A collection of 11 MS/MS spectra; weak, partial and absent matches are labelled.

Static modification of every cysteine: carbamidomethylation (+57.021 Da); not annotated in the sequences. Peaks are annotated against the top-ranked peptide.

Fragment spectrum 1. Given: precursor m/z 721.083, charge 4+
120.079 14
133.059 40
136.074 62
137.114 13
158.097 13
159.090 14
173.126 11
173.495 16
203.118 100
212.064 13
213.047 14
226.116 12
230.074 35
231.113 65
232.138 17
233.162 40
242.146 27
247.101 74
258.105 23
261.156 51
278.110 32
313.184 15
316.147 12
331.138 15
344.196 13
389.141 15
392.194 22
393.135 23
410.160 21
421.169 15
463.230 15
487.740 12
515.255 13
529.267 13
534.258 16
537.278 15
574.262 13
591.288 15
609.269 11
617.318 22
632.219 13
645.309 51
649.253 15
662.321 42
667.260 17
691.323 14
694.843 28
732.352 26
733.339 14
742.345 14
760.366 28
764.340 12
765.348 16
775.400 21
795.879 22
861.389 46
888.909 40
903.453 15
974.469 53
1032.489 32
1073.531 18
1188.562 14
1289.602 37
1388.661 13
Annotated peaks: y(2) = 232.14 | y(5) = 617.32 | y(6) = 732.35 | y(7) = 861.39 | y(8) = 974.47 | y(8)++ = 487.74 | y(9) = 1073.53 | y(9)++ = 537.28 | y(10) = 1188.56 | y(11) = 1289.60 | y(11)++ = 645.31 | y(12) = 1388.66 | y(12)++ = 694.84 | y(13)++ = 760.37 | y(14)++ = 795.88 | y(16)++ = 888.91 | b(2) = 231.11 | b(3) = 344.20 | b(5) = 529.27 | a(2) = 203.12 | internal-PQ = 226.12 | internal-IQ = 242.15 | internal-GEA = 258.11 | internal-VTD = 316.15 | internal-GEAM = 389.14
Putative peptide: MVIQGPSS[Phospho]PQGEAMVTDVLEDQKEGR (favoured); else MVIQGPS[Phospho]SPQGEAMVTDVLEDQKEGR (outside chance)
These differ only in where the modification sits.

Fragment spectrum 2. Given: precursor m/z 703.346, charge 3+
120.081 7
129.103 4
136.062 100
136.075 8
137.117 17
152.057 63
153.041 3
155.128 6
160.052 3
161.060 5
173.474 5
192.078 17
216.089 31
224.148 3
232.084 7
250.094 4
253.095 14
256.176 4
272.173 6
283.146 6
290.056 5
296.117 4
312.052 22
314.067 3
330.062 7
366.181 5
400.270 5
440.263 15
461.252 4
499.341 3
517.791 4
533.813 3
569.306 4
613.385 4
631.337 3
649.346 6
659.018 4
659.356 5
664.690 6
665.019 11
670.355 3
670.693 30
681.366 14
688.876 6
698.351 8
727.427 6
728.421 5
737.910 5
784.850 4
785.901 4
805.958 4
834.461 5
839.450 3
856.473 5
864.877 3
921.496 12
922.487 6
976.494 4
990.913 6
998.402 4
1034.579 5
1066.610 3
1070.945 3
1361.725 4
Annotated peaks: y(1) = 155.13 | y(2) = 256.18 | y(4) = 440.26 | y(5) = 569.31 | y(6) = 698.35 | y(7) = 834.46 | y(8) = 921.50 | y(8)++ = 461.25 | y(9) = 1034.58 | y(9)++ = 517.79 | y(12) = 1361.73 | y(12)++ = 681.37 | y(13)++ = 737.91 | y(14)++ = 805.96 | y(1)-H2O = 137.12 | y(2)-NH3++ = 120.08 | b(6)-H3PO4 = 649.35 | b(9)-H3PO4 = 976.49 | b(14)-H3PO4++ = 785.90 | prec-H3PO4+++ = 670.69 | y(8) 13C = 922.49
Putative peptide: NS[Phospho]SEK[Label:13C(6)15N(2)]LPTELSK[Label:13C(6)15N(2)]EEPSTK[Label:13C(6)15N(2)] (favoured); else NSS[Phospho]EK[Label:13C(6)15N(2)]LPTELSK[Label:13C(6)15N(2)]EEPSTK[Label:13C(6)15N(2)] (outside chance)
These differ only in where the modification sits.

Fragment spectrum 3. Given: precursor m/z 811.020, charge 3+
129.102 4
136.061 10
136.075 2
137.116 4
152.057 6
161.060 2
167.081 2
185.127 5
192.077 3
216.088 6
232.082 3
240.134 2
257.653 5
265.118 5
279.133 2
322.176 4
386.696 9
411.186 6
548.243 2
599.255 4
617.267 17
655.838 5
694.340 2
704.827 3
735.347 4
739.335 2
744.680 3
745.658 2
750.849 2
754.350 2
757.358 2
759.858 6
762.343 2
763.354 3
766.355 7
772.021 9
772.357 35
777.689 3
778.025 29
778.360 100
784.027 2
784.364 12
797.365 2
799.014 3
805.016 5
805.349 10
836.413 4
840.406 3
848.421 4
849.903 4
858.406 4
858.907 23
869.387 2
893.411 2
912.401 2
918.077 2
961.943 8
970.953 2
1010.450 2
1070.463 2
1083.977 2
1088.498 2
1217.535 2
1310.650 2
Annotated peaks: y(1) = 185.13 | y(3)++ = 257.65 | y(4)++ = 322.18 | y(5)++ = 386.70 | y(12)++ = 759.86 | y(14)++ = 858.91 | b(3) = 411.19 | b(4) = 548.24 | y(9)-H2O = 1217.54 | y(12)-H2O++ = 750.85 | y(14)-H2O++ = 849.90 | y(15)-H3PO4++ = 893.41 | y(16)-H3PO4++ = 961.94 | b(2)-NH3 = 279.13 | b(5)-H3PO4 = 617.27 | prec-H3PO4+++ = 778.36 | prec-H2O+++ = 805.02 | prec-NH3+++ = 805.35 | Y immonium = 136.08
Putative peptide: ER[Label:13C(6)15N(4)]DHS[Phospho]PTPSVFNSDEER[Label:13C(6)15N(4)]YR[Label:13C(6)15N(4)] (probable)

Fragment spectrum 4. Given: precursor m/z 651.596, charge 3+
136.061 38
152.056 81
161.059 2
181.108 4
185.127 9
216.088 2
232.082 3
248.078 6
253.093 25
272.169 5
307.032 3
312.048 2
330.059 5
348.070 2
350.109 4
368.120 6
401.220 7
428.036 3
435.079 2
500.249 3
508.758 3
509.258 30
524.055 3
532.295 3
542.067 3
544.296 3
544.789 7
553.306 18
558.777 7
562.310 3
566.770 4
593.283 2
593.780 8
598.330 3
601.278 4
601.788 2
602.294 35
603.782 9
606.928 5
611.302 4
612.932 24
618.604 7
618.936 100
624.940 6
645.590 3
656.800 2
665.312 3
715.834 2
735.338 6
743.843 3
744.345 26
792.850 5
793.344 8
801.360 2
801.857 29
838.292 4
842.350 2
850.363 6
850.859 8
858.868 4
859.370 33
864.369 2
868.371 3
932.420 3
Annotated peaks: y(1) = 185.13 | y(7)++ = 401.22 | y(9)++ = 509.26 | y(10)++ = 566.77 | b(2) = 253.09 | b(3) = 368.12 | y(9)-H2O++ = 500.25 | y(11)-H3PO4++ = 601.28 | y(12)-H3PO4++ = 665.31 | y(13)-H3PO4++ = 715.83 | y(14)-H3PO4++ = 744.35 | y(15)-H3PO4++ = 801.86 | y(16)-H3PO4++ = 859.37 | b(3)-H2O = 350.11 | b(8)-H3PO4 = 838.29 | prec-H3PO4+++ = 618.94 | prec-H2O+++ = 645.59 | y(11)-H3PO4++ 13C = 601.79
Putative peptide: HDDGTQS[Phospho]DSENAGAHR[Label:13C(6)15N(4)]R[Label:13C(6)15N(4)] (probable)

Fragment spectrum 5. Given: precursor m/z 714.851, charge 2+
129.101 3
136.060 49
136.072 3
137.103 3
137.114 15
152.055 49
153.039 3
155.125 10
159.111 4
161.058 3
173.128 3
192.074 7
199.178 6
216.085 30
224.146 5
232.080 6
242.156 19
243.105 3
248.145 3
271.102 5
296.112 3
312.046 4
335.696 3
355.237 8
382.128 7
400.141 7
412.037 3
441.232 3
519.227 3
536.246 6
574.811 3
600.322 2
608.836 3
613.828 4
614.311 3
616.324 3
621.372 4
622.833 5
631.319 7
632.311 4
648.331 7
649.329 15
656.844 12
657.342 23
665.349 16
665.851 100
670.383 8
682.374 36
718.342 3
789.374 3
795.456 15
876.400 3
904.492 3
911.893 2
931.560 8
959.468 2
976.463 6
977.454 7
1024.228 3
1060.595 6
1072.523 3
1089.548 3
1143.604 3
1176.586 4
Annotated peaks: y(1) = 155.13 | y(2) = 242.16 | y(3) = 355.24 | y(6) = 682.37 | y(7) = 795.46 | y(8) = 931.56 | y(9) = 1060.60 | y(10)++ = 614.31 | y(1)-H2O = 137.11 | y(2)-H2O = 224.15 | y(6)-NH3 = 665.35 | y(11)-H3PO4++ = 608.84 | b(3)-H3PO4 = 271.10 | b(4)-H3PO4 = 400.14 | b(5)-H3PO4 = 536.25 | b(6)-H3PO4 = 649.33 | b(9)-H3PO4 = 976.46 | b(10)-H3PO4 = 1089.55 | b(11)-H3PO4 = 1176.59 | prec-H3PO4++ = 665.85 | internal-LPTE = 441.23 | b(9)-H3PO4 13C = 977.45
Putative peptide: NSS[Phospho]EK[Label:13C(6)15N(2)]LPTELSK[Label:13C(6)15N(2)] (favoured); else NS[Phospho]SEK[Label:13C(6)15N(2)]LPTELSK[Label:13C(6)15N(2)] (outside chance)
These differ only in where the modification sits.

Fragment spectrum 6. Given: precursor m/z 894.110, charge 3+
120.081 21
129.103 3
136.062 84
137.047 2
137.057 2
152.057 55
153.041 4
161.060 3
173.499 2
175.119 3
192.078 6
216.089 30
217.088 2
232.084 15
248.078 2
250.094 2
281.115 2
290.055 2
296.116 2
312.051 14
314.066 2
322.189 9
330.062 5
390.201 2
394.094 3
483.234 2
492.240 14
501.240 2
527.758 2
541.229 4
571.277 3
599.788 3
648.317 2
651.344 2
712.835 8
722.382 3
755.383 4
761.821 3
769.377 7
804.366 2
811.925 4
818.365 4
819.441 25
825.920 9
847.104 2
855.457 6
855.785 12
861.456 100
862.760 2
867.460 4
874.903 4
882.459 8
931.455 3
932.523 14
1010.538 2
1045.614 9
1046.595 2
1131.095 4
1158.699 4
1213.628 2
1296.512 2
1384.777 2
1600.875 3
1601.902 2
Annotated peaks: y(1) = 175.12 | y(2) = 322.19 | y(5) = 651.34 | y(6) = 722.38 | y(7) = 819.44 | y(8) = 932.52 | y(9) = 1045.61 | y(10) = 1158.70 | y(12) = 1384.78 | b(8)++ = 541.23 | b(11) = 1296.51 | b(13)++ = 761.82 | b(14)++ = 818.37 | b(15)++ = 874.90 | b(16)++ = 931.46 | y(22)-H3PO4++ = 1213.63 | b(4)-H3PO4 = 483.23 | b(8)-H3PO4++ = 492.24 | b(9)-H3PO4++ = 527.76 | b(10)-H3PO4++ = 571.28 | b(11)-H3PO4++ = 599.79 | b(12)-H3PO4++ = 648.32 | b(13)-H3PO4++ = 712.84 | b(14)-H3PO4++ = 769.38 | b(15)-H3PO4++ = 825.92 | b(16)-H3PO4++ = 882.46 | b(21)-H3PO4++ = 1131.10 | prec-H3PO4+++ = 861.46 | internal-IEF = 390.20 | internal-RTQD = 501.24 | F immonium = 120.08
Putative peptide: RQES[Phospho]RTQDASGPELILPASIEFR (uncertain); else RQESRT[Phospho]QDASGPELILPASIEFR (uncertain)
These differ only in where the modification sits.

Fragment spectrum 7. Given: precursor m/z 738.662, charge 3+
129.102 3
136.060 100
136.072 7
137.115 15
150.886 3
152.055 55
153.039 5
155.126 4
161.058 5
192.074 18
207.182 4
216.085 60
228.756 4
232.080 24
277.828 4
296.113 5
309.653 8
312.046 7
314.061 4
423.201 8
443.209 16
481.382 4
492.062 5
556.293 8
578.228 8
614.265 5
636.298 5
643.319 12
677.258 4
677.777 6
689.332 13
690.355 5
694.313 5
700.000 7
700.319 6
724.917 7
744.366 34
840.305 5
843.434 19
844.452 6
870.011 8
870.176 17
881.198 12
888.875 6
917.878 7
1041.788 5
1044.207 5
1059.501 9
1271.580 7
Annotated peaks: y(1) = 155.13 | y(3) = 443.21 | y(4) = 556.29 | y(5) = 643.32 | y(6) = 744.37 | y(7) = 843.43 | y(9) = 1059.50 | y(11) = 1271.58 | y(11)++ = 636.30 | b(6)++ = 309.65 | b(7) = 689.33 | b(11)++ = 578.23 | y(1)-H2O = 137.12 | b(9)-H3PO4++ = 423.20 | b(13)-H2O++ = 677.26
Putative peptide: K[Label:13C(6)15N(2)]SEAGHASS[Phospho]PDSEVTSLCQK[Label:13C(6)15N(2)] (favoured); else K[Label:13C(6)15N(2)]SEAGHAS[Phospho]SPDSEVTSLCQK[Label:13C(6)15N(2)] (outside chance)
These differ only in where the modification sits.

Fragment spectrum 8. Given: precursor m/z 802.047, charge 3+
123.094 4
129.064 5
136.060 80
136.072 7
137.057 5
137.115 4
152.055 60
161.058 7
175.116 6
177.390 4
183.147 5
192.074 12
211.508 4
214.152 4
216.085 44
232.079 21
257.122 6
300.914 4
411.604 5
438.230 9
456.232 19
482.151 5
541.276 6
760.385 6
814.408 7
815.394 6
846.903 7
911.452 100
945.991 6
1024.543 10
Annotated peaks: -
Putative peptide: unknown

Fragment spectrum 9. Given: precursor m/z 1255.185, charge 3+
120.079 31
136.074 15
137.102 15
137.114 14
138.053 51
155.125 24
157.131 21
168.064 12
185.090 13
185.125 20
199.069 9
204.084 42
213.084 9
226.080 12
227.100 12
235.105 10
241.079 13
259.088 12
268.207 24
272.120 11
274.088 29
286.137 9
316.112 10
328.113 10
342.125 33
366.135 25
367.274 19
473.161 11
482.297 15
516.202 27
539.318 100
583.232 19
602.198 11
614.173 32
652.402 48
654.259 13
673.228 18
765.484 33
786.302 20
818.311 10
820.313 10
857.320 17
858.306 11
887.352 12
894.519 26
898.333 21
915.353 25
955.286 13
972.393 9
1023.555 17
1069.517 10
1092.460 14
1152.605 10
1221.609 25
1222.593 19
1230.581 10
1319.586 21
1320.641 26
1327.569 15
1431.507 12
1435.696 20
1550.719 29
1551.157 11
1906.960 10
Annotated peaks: y(1) = 155.13 | y(2) = 268.21 | y(3) = 367.27 | y(4) = 482.30 | y(5) = 539.32 | y(6) = 652.40 | y(7) = 765.48 | y(8) = 894.52 | y(9) = 1023.56 | y(10) = 1152.61 | b(2) = 185.13 | b(9) = 915.35 | y(1)-H2O = 137.11 | y(23)-H3PO4++ = 1327.57 | b(7)-NH3 = 654.26 | b(9)-NH3 = 898.33 | a(2) = 157.13 | a(9) = 887.35 | internal-PS = 185.09 | internal-DP = 213.08 | internal-EP = 227.10 | internal-SF = 235.11 | internal-EE-H2O = 241.08 | internal-EE = 259.09 | internal-GDV = 272.12 | internal-LGD = 286.14 | internal-ADE = 316.11 | internal-DEP = 342.13 | internal-PSFS[Phospho]D = 614.17 | F immonium = 120.08
Putative peptide: ALENGDADEPSFS[Phospho]DPEDFVDDVS[Phospho]EEELLGDVLK[Label:13C(6)15N(2)] (uncertain); else ALENGDADEPS[Phospho]FSDPEDFVDDVS[Phospho]EEELLGDVLK[Label:13C(6)15N(2)] (uncertain)
These differ only in where the modification sits.

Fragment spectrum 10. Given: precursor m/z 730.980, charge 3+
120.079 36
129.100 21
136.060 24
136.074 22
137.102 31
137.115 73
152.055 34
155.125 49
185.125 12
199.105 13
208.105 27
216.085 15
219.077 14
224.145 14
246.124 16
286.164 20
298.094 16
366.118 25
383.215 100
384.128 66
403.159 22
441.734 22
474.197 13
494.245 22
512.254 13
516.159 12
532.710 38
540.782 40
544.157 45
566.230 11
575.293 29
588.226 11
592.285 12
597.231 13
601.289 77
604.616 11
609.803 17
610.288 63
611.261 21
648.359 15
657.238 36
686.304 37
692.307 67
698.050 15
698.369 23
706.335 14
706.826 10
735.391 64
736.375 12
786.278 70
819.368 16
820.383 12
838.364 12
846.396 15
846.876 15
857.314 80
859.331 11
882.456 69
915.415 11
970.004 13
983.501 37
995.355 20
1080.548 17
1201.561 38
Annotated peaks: y(1) = 155.13 | y(2) = 286.16 | y(3) = 383.22 | y(4) = 512.25 | y(5) = 648.36 | y(6) = 735.39 | y(7) = 882.46 | y(7)++ = 441.73 | y(8) = 983.50 | y(9) = 1080.55 | y(9)++ = 540.78 | b(3) = 384.13 | b(4) = 544.16 | b(5) = 657.24 | b(6) = 786.28 | b(7) = 857.31 | y(1)-H2O = 137.12 | y(4)-H2O = 494.25 | y(10)-H3PO4++ = 575.29 | b(3)-H2O = 366.12 | a(2) = 219.08 | a(4) = 516.16 | internal-PT = 199.11 | internal-SK[Label:13C(6)15N(2)] = 224.15 | internal-HC = 298.09 | internal-CLE = 403.16 | internal-CLEA = 474.20 | F immonium = 120.08
Putative peptide: DMHCLEASS[Phospho]PTFSK[Label:13C(6)15N(2)]EPMK[Label:13C(6)15N(2)] (probable)

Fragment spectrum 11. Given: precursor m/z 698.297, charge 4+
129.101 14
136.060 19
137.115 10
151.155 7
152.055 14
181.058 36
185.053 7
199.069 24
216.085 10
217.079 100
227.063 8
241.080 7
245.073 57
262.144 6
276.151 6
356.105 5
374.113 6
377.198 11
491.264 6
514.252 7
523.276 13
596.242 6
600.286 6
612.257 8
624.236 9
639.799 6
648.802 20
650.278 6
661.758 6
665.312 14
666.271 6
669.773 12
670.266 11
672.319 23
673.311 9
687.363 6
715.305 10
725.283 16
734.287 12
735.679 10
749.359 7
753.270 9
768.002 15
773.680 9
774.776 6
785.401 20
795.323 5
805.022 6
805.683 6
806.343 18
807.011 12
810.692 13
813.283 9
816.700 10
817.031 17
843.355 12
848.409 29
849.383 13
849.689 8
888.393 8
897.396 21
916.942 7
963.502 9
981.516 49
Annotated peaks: -
Putative peptide: no confident match

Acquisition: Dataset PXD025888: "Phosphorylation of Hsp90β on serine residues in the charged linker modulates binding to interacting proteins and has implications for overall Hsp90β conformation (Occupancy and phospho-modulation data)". Species of origin: Homo sapiens. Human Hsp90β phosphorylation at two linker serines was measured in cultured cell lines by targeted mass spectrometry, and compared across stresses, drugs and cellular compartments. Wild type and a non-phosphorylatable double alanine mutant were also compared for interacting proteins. MS/MS acquired on Orbitrap Fusion.